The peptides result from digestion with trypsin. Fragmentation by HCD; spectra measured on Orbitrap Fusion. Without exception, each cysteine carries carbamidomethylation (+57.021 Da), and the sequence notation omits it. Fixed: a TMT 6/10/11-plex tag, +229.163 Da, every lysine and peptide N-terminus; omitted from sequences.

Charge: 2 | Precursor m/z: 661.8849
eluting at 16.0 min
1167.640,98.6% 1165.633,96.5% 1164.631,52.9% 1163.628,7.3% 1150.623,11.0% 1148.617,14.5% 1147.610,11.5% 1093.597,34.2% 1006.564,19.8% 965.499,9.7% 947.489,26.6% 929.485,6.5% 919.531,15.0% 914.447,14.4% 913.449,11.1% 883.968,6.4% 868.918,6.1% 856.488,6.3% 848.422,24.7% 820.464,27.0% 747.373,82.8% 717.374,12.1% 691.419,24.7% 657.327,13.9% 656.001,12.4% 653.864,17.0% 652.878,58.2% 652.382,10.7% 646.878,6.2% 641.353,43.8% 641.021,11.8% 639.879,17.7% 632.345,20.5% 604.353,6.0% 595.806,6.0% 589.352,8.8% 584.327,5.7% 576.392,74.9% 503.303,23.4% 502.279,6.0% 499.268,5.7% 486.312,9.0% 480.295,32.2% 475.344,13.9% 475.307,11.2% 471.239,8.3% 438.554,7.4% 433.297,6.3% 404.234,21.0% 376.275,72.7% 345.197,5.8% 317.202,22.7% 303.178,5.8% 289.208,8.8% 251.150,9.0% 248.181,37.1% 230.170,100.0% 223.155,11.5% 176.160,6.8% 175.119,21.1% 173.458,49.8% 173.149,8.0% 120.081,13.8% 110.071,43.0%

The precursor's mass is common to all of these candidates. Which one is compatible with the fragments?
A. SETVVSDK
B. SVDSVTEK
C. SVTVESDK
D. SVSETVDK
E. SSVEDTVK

SSVEDTVK (E). Compare the matched b and y ions: 4 for A, 4 for B, 4 for C, 8 for D and 14 for E.

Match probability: 99%
Peak identities: 230.170 [intact tag], 289.208 [a1], 317.202 [b1], 376.275 [y1], 404.234 [b2], 475.307 [a3], 475.344 [y2], 503.303 [b3], 576.392 [y3], 604.353 [a4], 632.345 [b4], 652.878 [precursor-H2O++], 691.419 [y4], 747.373 [b5], 820.464 [y5], 848.422 [b6], 919.531 [y6], 929.485 [b7-H2O], 947.489 [b7], 1006.564 [y7]